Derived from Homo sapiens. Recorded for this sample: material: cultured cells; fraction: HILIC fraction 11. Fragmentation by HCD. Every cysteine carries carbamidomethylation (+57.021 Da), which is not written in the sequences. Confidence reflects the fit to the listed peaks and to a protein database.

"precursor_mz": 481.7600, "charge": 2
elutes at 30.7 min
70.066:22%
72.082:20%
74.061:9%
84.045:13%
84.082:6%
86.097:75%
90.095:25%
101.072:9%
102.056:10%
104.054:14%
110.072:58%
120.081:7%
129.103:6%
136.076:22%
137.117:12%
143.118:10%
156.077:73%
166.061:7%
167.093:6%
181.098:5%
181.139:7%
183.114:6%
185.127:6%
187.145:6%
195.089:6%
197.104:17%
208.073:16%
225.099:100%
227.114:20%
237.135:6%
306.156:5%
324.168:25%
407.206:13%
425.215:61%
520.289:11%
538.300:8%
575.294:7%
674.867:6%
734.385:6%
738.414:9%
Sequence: SHVTIPTAH - high, 99%
Modifications: none | Chemical formula: C42H67N13O13 | Theoretical neutral mass: 961.4981 Da | Precursor mass error: +7.6 ppm | Intensity explained: 71% | Bonds covered: 6 of 8 | Protein: Centrosomal protein of 85 kDa (CEP85, Q6P2H3) | Neutral mass: 961.505 Da
Peak assignments: {"225.099": "b2", "86.097": "imm L/I", "156.077": "y1", "425.215": "b4", "110.072": "imm H", "324.168": "b3", "70.066": "imm P", "72.082": "imm V", "227.114": "y2", "197.104": "a2", "407.206": "b4-H2O", "520.289": "b5-H2O", "74.061": "imm T", "738.414": "y7", "538.300": "b5", "237.135": "HV internal", "306.156": "b3-H2O"}